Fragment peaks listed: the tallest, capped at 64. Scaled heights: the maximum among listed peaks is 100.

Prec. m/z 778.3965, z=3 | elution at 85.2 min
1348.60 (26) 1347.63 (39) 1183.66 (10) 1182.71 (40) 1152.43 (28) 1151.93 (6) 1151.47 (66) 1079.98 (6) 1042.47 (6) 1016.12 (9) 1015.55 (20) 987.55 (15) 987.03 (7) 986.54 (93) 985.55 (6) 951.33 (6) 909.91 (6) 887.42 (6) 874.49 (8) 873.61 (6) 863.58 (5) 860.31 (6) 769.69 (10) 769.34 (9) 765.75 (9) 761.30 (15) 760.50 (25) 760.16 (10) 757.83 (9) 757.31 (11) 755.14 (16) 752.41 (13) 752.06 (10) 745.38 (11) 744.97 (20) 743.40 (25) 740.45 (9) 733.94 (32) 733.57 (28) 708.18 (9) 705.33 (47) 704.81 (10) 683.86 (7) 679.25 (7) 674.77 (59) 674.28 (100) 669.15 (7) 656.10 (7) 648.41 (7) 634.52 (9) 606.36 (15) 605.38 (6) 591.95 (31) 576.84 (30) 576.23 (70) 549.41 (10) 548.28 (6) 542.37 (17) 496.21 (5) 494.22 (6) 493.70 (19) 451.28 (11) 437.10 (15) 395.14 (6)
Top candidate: [+304.2071]-WDVAPLPVPDDQAETYGR [90%]
Chemical formula: C99[13C]7H158N24[15N]2O33 | Bond coverage: 9 of 17 | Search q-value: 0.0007 | From protein: Probable sugar-binding periplasmic protein (KY5_2800, A0A291Q8E0) | Residues: 304-321 | Taxon: Streptomyces formicae | Order not shown by the fragments: W1-D2, A4-P5, P9-E14, Y16-G17
Marked peaks: 674.28 y12²⁺ | 986.54 b6 | 576.23 y10²⁺ | 1151.47 y10 | 705.33 b3 | 1182.71 b8 | 1347.63 y12 | 591.95 b8²⁺ | 1348.60 y12 iso1 | 542.37 b7²⁺ | 606.36 b2 | 1183.66 b8 iso1 | 679.25 y6-NH3 | 1042.47 b16-H2O²⁺ | 1079.98 b17²⁺ | 395.14 y3 | 873.61 b5 | 496.21 y4

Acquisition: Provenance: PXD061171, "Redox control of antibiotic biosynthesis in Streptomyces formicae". Material from Streptomyces formicae was analysed. The sample: material: whole-cell biomass; medium: SFM agar; time: 5 days growth. Cleavage enzyme: trypsin. Instrument: Orbitrap Eclipse, CID. MS2 resolution: low (0.5 m/z tolerance).